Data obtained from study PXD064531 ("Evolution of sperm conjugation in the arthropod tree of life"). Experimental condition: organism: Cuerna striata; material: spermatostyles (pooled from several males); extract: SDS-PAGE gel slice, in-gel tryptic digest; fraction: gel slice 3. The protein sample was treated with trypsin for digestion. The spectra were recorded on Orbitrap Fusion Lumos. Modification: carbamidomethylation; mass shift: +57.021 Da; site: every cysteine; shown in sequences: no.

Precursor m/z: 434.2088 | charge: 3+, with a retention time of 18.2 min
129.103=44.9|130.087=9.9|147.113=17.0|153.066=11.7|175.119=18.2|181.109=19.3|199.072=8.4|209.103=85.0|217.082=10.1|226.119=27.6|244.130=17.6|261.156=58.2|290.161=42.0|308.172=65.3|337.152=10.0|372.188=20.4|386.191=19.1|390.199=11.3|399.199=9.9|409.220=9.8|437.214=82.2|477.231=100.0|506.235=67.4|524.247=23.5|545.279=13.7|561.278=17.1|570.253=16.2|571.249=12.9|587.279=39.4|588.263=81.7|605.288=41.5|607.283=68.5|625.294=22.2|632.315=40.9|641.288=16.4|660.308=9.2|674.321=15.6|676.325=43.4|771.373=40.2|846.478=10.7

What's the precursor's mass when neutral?
(m/z − 1.00728) × 3 = 1299.605 Da.

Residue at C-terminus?
Residue: lysine (K).

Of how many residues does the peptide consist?
Peptide length = 12 residues.

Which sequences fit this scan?
1. HAVESTAQSENK [99%]

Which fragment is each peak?
y1+ 147.113, y2+ 261.156, y3+ 390.199, y4+ 477.231, y5+ 605.288, y6+ 676.325, b2+ 209.103, b3+ 308.172, b4+ 437.214, b5+ 524.247, b6+ 625.294, y1-H2O+ 129.103, y1-NH3+ 130.087, y2-NH3+ 244.130, y3-H2O+ 372.188, y5-H2O+ 587.279, y5-NH3+ 588.263, b3-H2O+ 290.161, b5-H2O+ 506.235, b6-H2O+ 607.283, a2+ 181.109, a4+ 409.220, int(ES-H2O) 199.072, int(ES) 217.082

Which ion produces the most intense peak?
The identity of the m/z 477.231 peak is y4+: the last 4 residues (SENK), charge 1+.

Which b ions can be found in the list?
b2, b3, b4, b5 and b6.

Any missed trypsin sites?
The peptide contains none.

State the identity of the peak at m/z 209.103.
At m/z 209.103 the ion is b2+, which denotes the first 2 residues (HA), charge 1+.